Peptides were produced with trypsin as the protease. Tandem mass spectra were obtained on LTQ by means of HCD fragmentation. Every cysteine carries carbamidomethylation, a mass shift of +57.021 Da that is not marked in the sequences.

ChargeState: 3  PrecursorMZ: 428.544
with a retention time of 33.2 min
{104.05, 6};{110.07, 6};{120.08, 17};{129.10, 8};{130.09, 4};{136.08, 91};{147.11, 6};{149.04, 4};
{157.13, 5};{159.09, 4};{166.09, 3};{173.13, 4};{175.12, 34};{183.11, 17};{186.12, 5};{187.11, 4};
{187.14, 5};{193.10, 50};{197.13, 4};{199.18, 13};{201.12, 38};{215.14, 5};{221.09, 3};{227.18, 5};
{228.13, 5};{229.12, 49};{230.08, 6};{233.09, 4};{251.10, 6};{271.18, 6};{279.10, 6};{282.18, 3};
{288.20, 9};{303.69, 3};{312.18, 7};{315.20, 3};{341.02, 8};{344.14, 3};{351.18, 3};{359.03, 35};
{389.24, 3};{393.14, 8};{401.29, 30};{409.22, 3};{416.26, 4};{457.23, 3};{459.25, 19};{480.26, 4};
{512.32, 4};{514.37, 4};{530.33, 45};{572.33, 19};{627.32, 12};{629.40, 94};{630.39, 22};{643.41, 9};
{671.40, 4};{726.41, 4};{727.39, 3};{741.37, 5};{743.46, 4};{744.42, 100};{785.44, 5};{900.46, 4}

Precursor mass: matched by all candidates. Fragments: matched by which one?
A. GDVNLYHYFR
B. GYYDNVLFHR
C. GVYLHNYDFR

Result: B, GYYDNVLFHR. Tally of matched b and y ions: 1 for A, 8 for B and 1 for C.

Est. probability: 99%
Fragment assignments: 175.12 -> y1, 312.18 -> y2, 459.25 -> y3, 572.33 -> y4, 671.40 -> y5, 785.44 -> y6, 900.46 -> y7, 221.09 -> b2, 193.10 -> a2, 393.14 -> int. YDN, 110.07 -> Imm-H, 120.08 -> Imm-F, 136.08 -> Imm-Y